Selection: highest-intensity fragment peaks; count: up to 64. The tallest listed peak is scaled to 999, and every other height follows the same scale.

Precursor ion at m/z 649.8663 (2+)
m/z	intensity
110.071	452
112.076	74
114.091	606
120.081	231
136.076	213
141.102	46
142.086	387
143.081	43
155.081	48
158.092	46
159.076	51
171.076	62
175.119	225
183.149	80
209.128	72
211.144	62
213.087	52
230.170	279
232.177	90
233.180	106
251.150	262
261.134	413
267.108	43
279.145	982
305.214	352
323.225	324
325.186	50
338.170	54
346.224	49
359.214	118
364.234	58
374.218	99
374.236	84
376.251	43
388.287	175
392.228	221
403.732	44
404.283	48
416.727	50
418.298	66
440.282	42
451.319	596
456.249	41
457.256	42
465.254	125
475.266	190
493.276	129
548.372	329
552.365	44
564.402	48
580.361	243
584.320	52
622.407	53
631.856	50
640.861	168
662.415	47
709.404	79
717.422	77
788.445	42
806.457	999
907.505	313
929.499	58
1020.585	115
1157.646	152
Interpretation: [Acetyl]-VHLTPEEK[TMTpro] (very high)
Modifications: acetylation on the N-terminus and a TMTpro tag on K8; Theoretical neutral mass: 1297.7203 Da; Matched intensity: 64%; Bonds covered: 7 of 7; Observed mass: 1297.718 Da; Residues whose order the peaks leave open: none
Peaks accounted for:
110.071	452	H immonium
112.076	74	?
114.091	606	a1
120.081	231	?
136.076	213	?
141.102	46	?
142.086	387	b1
143.081	43	?
155.081	48	?
158.092	46	?
159.076	51	?
171.076	62	?
175.119	225	?
183.149	80	?
209.128	72	?
211.144	62	?
213.087	52	?
230.170	279	?
232.177	90	?
233.180	106	?
251.150	262	a2
261.134	413	b2-H2O
267.108	43	?
279.145	982	b2
305.214	352	tag ion
323.225	324	?
325.186	50	?
338.170	54	?
346.224	49	?
359.214	118	?
364.234	58	a3
374.218	99	b3-H2O
374.236	84	?
376.251	43	?
388.287	175	?
392.228	221	b3
403.732	44	y4++
404.283	48	?
416.727	50	?
418.298	66	?
440.282	42	?
451.319	596	y1
456.249	41	?
457.256	42	?
465.254	125	?
475.266	190	b4-H2O
493.276	129	b4
548.372	329	?
552.365	44	?
564.402	48	?
580.361	243	y2
584.320	52	?
622.407	53	?
631.856	50	?
640.861	168	precursor-H2O++
662.415	47	?
709.404	79	y3
717.422	77	?
788.445	42	y4-H2O
806.457	999	y4
907.505	313	y5
929.499	58	?
1020.585	115	y6
1157.646	152	y7

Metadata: The analysed material came from Homo sapiens. The sample was digested using trypsin. How were the spectra acquired? On Orbitrap Exploris 480, using HCD.